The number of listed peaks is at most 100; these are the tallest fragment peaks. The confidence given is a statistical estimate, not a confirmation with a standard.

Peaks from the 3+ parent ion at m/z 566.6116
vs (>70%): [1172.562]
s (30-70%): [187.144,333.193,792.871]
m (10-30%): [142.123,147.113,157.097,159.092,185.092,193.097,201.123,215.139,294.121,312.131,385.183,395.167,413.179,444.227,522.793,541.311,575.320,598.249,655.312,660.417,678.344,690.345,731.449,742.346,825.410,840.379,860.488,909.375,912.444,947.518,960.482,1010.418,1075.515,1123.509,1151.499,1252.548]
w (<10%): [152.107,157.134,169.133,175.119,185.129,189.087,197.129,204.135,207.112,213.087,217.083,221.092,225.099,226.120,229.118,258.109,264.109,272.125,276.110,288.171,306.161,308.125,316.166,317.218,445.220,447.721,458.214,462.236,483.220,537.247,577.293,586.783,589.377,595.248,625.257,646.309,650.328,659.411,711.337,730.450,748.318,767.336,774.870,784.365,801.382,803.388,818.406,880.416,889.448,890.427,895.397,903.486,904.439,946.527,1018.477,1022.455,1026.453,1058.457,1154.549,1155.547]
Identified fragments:
147.11 y1
159.09 W immonium
185.09 internal PN[+0.9840]-28
187.14 a2
189.09 internal TS
197.13 b2-18
201.12 internal DI-28
213.09 internal PN[+0.9840]
215.14 b2
225.10 internal SH
229.12 internal DI
258.11 internal N[+0.9840]AA
294.12 internal SSH-18
312.13 internal SSH
316.17 y2-17
333.19 y2
413.18 internal TSSH
444.23 y3-18
462.24 y3
483.22 internal PN[+0.9840]AAQ
575.32 y4
586.78 y10^2
598.25 internal PN[+0.9840]AAQD
646.31 y11-18^2
655.31 y11^2
690.35 y5
742.35 y13^2
792.87 y14^2
801.38 y6-17
818.41 y6
880.42 b9
889.45 y7
960.48 y8
1075.52 y9
1123.51 b11
1154.55 y10-18
1155.55 y10-18 iso1
1172.56 y10
Candidate: LTSSHPN[+0.9840]AAQDIEWK, very strong, 98%
Chemical formula: C74H112N20O26 | Error: +4.3 ppm | Explained intensity: 52% | Observed mass: 1696.813 Da

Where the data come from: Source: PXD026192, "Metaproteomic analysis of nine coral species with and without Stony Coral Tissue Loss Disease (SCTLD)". Coral skeleton with tissue was lysed in 5% SDS by brushing and tip sonication, then reduced (DTT), alkylated (CAA) and trypsin-digested on micro S-traps; label-free bottom-up LC-MS/MS on an Orbitrap Fusion Lumos. Conditions of this sample: organism: Pseudodiploria clivosa; material: coral nubbin (tissue with skeleton). Enzymatic digestion was performed using trypsin. MS/MS acquired on Orbitrap Fusion Lumos.